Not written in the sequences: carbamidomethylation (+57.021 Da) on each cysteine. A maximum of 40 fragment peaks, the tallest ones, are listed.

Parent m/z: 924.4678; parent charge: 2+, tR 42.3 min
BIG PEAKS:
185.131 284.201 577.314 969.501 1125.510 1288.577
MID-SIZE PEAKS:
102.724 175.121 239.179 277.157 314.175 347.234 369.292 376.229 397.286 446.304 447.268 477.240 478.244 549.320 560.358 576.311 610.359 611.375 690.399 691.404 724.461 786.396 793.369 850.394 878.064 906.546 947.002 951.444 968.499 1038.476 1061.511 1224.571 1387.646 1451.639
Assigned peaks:
- y1, 175.12
- y7, 793.37
- y8, 850.39
- y9, 951.44
- y10, 1038.48
- y11, 1125.51
- y12, 1288.58
- y13, 1451.64
- b2, 185.13
- b3, 284.20
- b4, 397.29
- y8-64, 786.40
- y11-64, 1061.51
- y12-64, 1224.57
- y13-64, 1387.65
- a4, 369.29
- internal IY, 277.16
- internal VIY, 376.23
- internal AVIY, 447.27
Match: IAVIYYSSTGGNTQM[Oxidation]AR
Est. probability: 99%
Close rivals: none in contention
Formula: C79H126N22O27S | Monoisotopic mass: 1846.8883 Da | Error: +17.7 ppm | Neutral mass: 1846.921 Da

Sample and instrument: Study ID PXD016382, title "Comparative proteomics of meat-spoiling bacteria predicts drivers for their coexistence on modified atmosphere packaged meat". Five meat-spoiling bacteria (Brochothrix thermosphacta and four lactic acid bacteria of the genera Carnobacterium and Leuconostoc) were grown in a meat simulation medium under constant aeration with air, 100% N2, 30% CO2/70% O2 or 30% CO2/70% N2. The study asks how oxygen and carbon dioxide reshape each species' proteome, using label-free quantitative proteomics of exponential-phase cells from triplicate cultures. Sample details: material: bacterial cells; medium: meat simulation medium; time: exponential growth phase. The digestion used trypsin. Instrument = Q Exactive HF-X; fragmentation = HCD.